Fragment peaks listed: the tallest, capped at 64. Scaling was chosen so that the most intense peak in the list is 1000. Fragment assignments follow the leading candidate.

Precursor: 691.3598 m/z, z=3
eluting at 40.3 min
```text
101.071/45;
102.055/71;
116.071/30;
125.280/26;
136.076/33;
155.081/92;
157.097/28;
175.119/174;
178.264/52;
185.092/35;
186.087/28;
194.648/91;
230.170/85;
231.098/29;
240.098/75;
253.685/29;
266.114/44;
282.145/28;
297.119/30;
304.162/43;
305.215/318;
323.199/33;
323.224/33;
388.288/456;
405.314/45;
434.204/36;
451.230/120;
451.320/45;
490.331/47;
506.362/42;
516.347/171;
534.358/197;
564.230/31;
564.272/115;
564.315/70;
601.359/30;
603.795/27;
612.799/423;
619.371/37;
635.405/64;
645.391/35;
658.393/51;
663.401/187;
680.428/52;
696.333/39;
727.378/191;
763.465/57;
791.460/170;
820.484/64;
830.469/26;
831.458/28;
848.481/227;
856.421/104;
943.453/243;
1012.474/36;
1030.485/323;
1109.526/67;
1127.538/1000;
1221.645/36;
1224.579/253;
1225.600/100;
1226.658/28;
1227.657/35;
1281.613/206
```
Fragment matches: {"y1": 175.12, "y2": 304.16, "y3": 451.23, "y4": 564.32, "y5": 727.38, "y6": 856.42, "y7": 943.45, "y8": 1030.49, "y9": 1127.54, "y9^2": 564.27, "y10^2": 612.80, "y11": 1281.61, "b2": 534.36, "b3": 663.40, "b4": 791.46, "b5": 848.48, "y3-NH3": 434.20, "y8-H2O": 1012.47, "y9-H2O": 1109.53, "y10-H2O^2": 603.80, "y12-H2O^2": 696.33, "b2-H2O": 516.35, "b3-H2O": 645.39, "b3-H2O^2": 323.20, "b5-H2O": 830.47, "b5-NH3": 831.46, "a1": 405.31, "a2": 506.36, "a3": 635.41, "a4": 763.47, "a5": 820.48, "internal GP": 155.08, "internal PS-CO": 157.10, "internal PS": 185.09, "internal QG": 186.09, "internal TE": 231.10, "internal PPS": 282.15, "internal PSSEY": 564.23, "immonium Q": 101.07, "immonium E": 102.06, "immonium Y": 136.08, "tag ion": 305.22}
Potential peptides:
  K[TMTpro]TEQGPPSSEYIFER (90%)
  [TMTpro]-KTEQGPPSSEYIFER (5%)
Same sequence; the site is what is uncertain.
PTMs: a TMTpro tag on K1 | Molecular formula: C86[13C]7H143N21[15N]2O30 | Calculated monoisotopic mass: 2071.0547 Da | Precursor mass error: +1.4 ppm | Cleavages seen: 13 of 14 | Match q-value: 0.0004 | Protein match: Ornithine aminotransferase, mitochondrial (Oat, P29758) | Residues: 32-46 | Protein's organism: Mus musculus | Order not shown by the fragments: K1-T2

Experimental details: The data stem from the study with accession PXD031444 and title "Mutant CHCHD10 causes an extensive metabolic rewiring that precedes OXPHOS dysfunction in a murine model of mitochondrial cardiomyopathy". The sample was obtained from Mus musculus. Sample conditions: material: heart. Cleavage enzyme: trypsin. Fragmentation was carried out by HCD, with Orbitrap Fusion Lumos as the instrument.